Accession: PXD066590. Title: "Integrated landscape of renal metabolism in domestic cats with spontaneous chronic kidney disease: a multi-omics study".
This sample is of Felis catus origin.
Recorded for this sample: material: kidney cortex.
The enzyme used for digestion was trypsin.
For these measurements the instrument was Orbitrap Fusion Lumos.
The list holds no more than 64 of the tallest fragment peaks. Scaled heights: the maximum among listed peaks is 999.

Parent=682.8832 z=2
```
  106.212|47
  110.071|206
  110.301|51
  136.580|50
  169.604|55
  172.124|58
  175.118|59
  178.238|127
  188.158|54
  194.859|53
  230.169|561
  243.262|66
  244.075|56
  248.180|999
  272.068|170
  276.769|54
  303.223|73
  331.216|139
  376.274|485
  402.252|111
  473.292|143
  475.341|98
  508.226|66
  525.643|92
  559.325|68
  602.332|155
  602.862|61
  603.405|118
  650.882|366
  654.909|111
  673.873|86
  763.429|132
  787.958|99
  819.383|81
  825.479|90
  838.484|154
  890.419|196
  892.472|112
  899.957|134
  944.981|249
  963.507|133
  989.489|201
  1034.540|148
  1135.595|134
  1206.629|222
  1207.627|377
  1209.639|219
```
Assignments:
y(1) 376.274
y(2) 475.341
y(4) 603.405
y(5) 763.429
y(6) 892.472
y(7) 963.507
y(8) 1034.540
b(1) 331.216
b(2) 402.252
b(3) 473.292
b(4) 602.332
b(6) 819.383
b(7) 890.419
b(8) 989.489
a(1) 303.223
precursor-H2O(2+) 673.873
whole tag 230.169
Candidate: [+229.1629]-TAAEC[+57.0215]GAVK[+229.1629] (0.99)
Elemental formula: C52[13C]8H103N13[15N]2O18S; Monoisotopic mass: 1363.7535 Da; Error: -1.2 ppm; Explained intensity: 40%; Bond coverage: 8 of 8; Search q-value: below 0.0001; Organism: Felis catus; Stretches of unproven order: none